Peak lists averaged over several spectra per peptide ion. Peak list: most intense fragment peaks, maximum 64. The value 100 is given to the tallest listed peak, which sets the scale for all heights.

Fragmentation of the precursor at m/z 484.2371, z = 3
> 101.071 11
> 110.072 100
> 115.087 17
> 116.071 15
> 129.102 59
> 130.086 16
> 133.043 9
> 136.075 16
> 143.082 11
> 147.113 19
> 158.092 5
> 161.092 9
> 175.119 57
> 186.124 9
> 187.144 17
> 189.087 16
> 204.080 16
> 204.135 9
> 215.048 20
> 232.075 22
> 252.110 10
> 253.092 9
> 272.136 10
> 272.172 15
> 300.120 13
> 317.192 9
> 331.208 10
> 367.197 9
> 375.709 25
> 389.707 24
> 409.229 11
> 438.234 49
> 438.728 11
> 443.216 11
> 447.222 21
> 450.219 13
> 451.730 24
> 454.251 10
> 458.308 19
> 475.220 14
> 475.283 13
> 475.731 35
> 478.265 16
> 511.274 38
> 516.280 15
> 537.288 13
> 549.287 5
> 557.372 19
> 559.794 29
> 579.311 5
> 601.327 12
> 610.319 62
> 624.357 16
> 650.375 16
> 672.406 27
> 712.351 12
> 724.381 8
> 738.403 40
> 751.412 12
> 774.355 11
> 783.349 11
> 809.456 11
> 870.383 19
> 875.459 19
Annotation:
175.119	y1
317.192	y3
454.251	y4
511.274	y5
624.357	y6
738.403	y7
875.459	y8
438.234	y8 2+
516.280	y10 2+
559.794	y11 2+
610.319	y12 2+
232.075	b2
158.092	y1-NH3
204.080	a2
115.087	int. AA-CO
143.082	int. AA
161.092	int. TS-CO
189.087	int. TS
252.110	int. HN
110.072	H immonium
133.043	C(cam) immonium
438.728	y8 2+ 13C
Likeliest peptide: AC[Carbamidomethyl]TSGVHNIGHAAR 0.99
Mods: carbamidomethylation on C2
Monoisotopic mass: 1449.6895 Da
Explained intensity: 46%
Bonds covered: 10 of 13
Protein: 3-oxoacyl-[acyl-carrier-protein] synthase 2 (fabF, P0AAI5)
Protein's organism: Escherichia coli
Order not fixed by the main ion series: A1-C2, G5-V6

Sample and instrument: Taxonomy: Escherichia coli. Precursors were fragmented using HCD.